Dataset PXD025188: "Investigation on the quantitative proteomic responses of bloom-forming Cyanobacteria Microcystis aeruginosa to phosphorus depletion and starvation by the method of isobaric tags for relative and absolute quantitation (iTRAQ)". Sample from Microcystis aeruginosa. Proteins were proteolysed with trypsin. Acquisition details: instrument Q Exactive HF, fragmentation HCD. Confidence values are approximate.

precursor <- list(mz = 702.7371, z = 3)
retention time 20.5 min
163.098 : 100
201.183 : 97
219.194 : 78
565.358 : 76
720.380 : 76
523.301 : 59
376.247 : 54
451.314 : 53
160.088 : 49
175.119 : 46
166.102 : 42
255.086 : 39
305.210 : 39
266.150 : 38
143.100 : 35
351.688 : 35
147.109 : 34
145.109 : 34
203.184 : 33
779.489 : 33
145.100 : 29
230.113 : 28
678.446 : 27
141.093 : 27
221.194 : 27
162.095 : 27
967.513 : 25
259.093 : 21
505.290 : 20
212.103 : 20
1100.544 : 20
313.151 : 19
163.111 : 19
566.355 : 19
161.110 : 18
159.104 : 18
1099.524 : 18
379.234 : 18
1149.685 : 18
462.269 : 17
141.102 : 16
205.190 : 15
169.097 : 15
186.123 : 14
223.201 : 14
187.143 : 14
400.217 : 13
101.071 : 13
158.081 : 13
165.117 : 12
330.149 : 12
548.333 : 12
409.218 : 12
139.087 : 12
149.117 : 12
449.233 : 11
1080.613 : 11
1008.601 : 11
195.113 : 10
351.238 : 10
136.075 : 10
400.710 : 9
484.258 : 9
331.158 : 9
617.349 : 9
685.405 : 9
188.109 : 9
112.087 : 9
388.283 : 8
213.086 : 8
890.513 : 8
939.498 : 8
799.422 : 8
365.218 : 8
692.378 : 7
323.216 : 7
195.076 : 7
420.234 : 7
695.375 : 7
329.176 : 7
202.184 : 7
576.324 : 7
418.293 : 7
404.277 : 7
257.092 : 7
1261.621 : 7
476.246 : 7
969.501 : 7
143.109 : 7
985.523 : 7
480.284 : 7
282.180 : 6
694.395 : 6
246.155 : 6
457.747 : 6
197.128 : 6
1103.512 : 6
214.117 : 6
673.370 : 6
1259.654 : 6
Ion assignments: y(1) +K[+304.2054] (451.314); y(2) +N (565.358); y(3) +I (678.446); y(4) +T (779.489); y(6) +TQ (1008.601); b(1) +[+304.2054]-A (376.247); b(2) +E (505.290); b(4) +TN (720.380); b(7) +PPA (985.523); y(2)-NH3 (548.333); y(5)-NH3 (890.513); y(10)-NH3^2+ (685.405); b(5)-H2O (799.422); b(7)-H2O (967.513); internal PPA (266.150); internal PAI (282.180); internal TNP (313.151); internal TQT (331.158); internal PPAI (379.234); imm(Q) (101.071); whole tag (305.210)
Peptide call: [+304.2054]-AETNPPAITQTINK[+304.2054] - confident, 99%
Modifications: an iTRAQ 8-plex tag on the N-terminus and an iTRAQ 8-plex tag on K14
Share of listed intensity explained: 28%
Backbone bonds with an ion: 9 of 13
Neutral mass: 2105.189 Da
Order taken from the database: T3-N4, P5-A7, T9-Q10